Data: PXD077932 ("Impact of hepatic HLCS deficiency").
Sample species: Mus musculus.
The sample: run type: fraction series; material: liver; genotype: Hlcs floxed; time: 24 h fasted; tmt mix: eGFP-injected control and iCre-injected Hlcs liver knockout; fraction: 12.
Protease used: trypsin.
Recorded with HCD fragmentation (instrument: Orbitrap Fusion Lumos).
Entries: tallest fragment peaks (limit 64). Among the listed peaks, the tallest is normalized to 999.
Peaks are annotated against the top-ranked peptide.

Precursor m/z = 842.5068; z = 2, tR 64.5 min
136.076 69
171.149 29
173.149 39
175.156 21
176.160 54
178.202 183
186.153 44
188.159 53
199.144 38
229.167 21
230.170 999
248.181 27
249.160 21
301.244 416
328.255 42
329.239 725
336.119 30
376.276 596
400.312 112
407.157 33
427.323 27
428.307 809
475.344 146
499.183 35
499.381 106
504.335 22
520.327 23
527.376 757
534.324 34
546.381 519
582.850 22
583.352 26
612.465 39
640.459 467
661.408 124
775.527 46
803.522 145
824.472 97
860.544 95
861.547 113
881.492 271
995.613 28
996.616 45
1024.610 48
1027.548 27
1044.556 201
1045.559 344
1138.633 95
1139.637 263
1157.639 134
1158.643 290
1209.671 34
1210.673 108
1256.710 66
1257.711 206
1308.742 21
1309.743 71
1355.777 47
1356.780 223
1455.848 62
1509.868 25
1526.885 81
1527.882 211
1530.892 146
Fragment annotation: y1+ (376.276); y2+ (475.344); y3+ (546.381); y4+ (661.408); y5+ (824.472); y6+ (881.492); y7+ (1044.556); y8+ (1157.639); y9+ (1256.710); y10+ (1355.777); b1+ (329.239); b2+ (428.307); b3+ (527.376); b4+ (640.459); b5+ (803.522); b6+ (860.544); b8+ (1138.633); b9+ (1209.671); b10+ (1308.742); y8-H2O+ (1139.637); a1+ (301.244); a2+ (400.312); a3+ (499.381); a4+ (612.465); a5+ (775.527); internal VV-CO (171.149); internal VV (199.144); internal GYD (336.119); internal GYDA (407.157); internal YGYD (499.183); imm(Y) (136.076); intact tag (230.170)
Possible peptides:
* [+229.1629]-VVVLYGYDAVK[+229.1629]: 99%
Modified residues: a TMT 6/10/11-plex tag on the N-terminus and a TMT 6/10/11-plex tag on K11
Calculated monoisotopic mass: 1683.0013 Da
Intensity explained: 74%
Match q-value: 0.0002
Residues whose order the peaks leave open: none